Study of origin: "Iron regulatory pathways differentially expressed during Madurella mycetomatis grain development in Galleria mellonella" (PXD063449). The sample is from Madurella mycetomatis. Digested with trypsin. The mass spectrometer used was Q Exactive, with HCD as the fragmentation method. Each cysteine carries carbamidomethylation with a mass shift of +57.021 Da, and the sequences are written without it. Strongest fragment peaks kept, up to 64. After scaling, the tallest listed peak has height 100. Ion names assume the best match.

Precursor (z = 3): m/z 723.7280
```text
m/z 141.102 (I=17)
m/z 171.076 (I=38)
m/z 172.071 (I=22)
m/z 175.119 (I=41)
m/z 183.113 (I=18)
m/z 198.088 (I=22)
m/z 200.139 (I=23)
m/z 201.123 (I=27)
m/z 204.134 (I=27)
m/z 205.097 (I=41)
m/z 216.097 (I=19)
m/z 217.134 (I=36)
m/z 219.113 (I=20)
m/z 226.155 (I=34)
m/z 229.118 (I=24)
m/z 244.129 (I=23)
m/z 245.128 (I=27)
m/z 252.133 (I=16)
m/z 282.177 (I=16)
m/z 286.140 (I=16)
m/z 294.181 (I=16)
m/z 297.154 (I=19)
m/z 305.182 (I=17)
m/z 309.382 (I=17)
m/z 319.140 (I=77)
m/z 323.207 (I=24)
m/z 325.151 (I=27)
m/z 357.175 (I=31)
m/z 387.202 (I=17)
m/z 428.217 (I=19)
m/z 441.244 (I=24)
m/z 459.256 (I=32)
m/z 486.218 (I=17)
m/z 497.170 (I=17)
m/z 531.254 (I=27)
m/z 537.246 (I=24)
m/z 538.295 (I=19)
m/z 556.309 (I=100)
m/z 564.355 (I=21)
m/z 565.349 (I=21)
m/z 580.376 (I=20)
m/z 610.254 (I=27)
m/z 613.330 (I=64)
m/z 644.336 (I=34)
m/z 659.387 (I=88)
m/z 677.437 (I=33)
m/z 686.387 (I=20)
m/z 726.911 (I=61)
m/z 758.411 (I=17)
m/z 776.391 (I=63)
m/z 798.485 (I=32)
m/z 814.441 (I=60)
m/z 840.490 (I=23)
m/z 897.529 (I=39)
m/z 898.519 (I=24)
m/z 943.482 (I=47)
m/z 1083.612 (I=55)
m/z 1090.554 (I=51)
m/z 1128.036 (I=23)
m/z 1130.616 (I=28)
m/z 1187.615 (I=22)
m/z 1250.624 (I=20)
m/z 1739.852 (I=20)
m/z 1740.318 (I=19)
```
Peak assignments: 198.088 internal-GTG-H2O, 204.134 y(2), 205.097 b(2), 216.097 internal-GTG, 252.133 internal-GPP, 286.140 internal-GID, 305.182 y(3), 319.140 b(3), 323.207 internal-PPK, 441.244 y(5)-H2O, 459.256 y(5), 538.295 y(6)-H2O, 556.309 y(6), 613.330 y(7), 726.911 y(15)++, 776.391 y(8), 1130.616 y(12)
Putative IDs: {"FGNLGIDPPKGALLYGPPGTGK": "probable, 90%"}
Formula: C101H157N25O28
Cleavages seen: 10 of 21
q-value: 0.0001
From protein: 26S proteasome regulatory subunit 7 homolog (MMYC01_202595, A0A175WBA2)
Location: 207-228
Order not shown by the fragments: F1-G2, L4-D7, P8-K10, G11-L14, P18-G19, G21-K22